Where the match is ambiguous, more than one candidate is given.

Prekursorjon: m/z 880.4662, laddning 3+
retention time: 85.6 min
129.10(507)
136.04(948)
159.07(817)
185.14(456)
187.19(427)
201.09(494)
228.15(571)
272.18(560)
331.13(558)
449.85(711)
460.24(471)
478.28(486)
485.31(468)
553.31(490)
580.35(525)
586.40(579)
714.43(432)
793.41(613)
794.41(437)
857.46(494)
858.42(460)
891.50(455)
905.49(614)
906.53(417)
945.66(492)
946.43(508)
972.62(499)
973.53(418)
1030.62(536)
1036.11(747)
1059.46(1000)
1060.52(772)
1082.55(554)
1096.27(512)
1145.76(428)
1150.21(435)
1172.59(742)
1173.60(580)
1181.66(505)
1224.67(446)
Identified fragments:
ion	m/z
y2 +PR	272.18
y8	857.46
y9 +D	972.62
y10 +S	1059.46
y11 +L	1172.59
b4	331.13
b5 +F	478.28
b10	1030.62
b5-H2O	460.24
y10 13C	1060.52
y11 13C	1173.60
Candidate: TSAAFPAQQQPLQVLSDGSTVQLPR (90%)
PTMs: none | Chemical formula: C115H187N33O38 | Calculated mass: 2638.3715 Da | Bond coverage: 8 of 24 | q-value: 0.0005 | Source protein: Isoform 4 of Putative EP400-like protein (EP400P1, Q6ZTU2-5) | Residues: 321-345 | Protein's organism: Homo sapiens | Order not shown by the fragments: T1-A4, P6-Q10, P11-V14, G18-L23, P24-R25

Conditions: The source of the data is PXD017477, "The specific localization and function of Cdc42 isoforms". The sample was sourced from Homo sapiens. Sample details: strain: HEK; material: cell lysate; extract: GFP-Trap immunoprecipitation, on-bead trypsin/LysC digest; time: 2 days after transfection. Protease used: trypsin. Fragmentation by HCD; spectra measured on Orbitrap Fusion. MS2 resolution: low (0.5 m/z tolerance).